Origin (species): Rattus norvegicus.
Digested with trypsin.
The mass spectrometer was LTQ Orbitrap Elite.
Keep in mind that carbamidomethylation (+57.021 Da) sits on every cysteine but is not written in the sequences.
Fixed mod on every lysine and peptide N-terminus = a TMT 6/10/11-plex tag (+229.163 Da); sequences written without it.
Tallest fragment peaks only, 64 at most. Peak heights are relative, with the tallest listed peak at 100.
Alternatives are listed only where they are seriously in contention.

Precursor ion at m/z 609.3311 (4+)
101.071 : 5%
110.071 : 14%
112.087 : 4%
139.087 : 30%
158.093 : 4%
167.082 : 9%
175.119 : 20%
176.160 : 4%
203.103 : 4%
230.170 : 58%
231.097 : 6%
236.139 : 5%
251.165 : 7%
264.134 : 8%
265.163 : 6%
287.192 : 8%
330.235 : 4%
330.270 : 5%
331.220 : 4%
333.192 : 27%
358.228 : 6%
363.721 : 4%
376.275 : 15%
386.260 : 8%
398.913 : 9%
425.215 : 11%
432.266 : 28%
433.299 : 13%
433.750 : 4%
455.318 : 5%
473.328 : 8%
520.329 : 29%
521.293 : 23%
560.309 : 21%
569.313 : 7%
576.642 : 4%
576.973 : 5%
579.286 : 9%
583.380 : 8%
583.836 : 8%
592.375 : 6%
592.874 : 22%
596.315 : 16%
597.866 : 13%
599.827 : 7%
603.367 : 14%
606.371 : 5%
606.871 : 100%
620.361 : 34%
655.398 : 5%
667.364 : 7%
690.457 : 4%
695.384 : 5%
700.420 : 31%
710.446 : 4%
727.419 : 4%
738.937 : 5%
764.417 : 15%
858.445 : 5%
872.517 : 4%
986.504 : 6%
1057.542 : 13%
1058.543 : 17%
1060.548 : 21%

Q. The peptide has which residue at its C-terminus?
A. K = lysine.

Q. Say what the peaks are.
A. 606.87 [b7++], 230.17 [intact tag], 700.42 [y5-CH4SO+], 520.33 [y3+], 432.27 [b2+], 764.42 [y5+], 376.28 [y1+], 603.37 [y4-CH4SO+], 597.87 [b7-H2O++], 433.30 [y2+], 583.38 [internal QKP], 667.36 [y4+], 101.07 [Imm-Q], 655.40 [b8++], 331.22 [b1+], 727.42 [b5+]

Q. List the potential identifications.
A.
1. TTPPTQKPPS(+79.97)PPM(+15.99)SGK (99%)

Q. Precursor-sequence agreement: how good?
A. Error in ppm: +0.2 (calculated m/z 609.3310).

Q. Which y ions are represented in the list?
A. y1, y2, y3, y4 and y5.

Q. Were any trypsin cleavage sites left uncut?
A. Zero.

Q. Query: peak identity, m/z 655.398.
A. The ion b8++ accounts for m/z 655.398: the first 8 residues (TTPPTQKP), charge 2+.